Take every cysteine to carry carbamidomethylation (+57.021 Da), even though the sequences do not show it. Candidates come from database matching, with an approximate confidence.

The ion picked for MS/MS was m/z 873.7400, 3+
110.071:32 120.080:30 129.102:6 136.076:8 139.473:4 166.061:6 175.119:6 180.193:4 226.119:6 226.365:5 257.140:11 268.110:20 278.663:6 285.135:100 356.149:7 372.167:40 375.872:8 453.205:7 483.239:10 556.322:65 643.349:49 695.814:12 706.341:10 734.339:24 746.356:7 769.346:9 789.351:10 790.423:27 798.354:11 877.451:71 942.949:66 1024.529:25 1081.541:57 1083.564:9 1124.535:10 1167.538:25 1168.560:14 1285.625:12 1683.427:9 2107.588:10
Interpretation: FHSPQHPPEEFGFGFSFSPGGGIR isolated at M+1 (90%)
Modified residues: none; Bond coverage: 12 of 23
Peak labels:
175.119	y1
556.322	y6
278.663	y6++
643.349	y7
790.423	y8
877.451	y9
1024.529	y10
1081.541	y11
1285.625	y13
942.949	y18++
1167.538	y22++
285.135	b2
372.167	b3
734.339	b6
695.814	b12++
769.346	b13++
789.351	b14-NH3++
257.140	a2
706.341	a6
226.119	int(PQ)
110.071	imm(H)
120.080	imm(F)

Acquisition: Derived from Homo sapiens. The digesting enzyme was trypsin. Frag. method: HCD.